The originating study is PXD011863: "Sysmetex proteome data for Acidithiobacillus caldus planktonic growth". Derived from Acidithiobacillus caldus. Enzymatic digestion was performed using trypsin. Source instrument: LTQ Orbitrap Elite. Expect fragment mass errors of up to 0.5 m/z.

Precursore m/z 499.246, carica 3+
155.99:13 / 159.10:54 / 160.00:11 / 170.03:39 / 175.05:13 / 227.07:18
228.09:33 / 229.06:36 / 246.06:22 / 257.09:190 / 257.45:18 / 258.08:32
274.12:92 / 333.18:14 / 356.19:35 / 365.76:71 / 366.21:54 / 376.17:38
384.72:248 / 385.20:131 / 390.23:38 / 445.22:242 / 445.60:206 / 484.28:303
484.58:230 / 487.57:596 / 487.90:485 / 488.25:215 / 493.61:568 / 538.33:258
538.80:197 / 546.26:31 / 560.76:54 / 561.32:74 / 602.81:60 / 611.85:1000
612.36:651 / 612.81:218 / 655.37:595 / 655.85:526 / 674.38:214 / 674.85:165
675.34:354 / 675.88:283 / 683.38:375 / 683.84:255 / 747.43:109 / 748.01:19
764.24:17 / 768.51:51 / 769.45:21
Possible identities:
* WSFGIHPQHMQK (99%)
Modified residues: none | Chemical formula: C69H98N20O16S | Monoisotopic mass: 1494.7190 Da | Intensity explained: 23% | Cleavages seen: 5 of 11 | Neutral mass: 1494.716 Da
What each peak is: y6 (768.51); y6^2 (384.72); y9^2 (538.33); y11^2 (655.37); b2 (274.12); b11^2 (675.34); a2 (246.06); parent-18^3 (493.61); y6 isotope (769.45)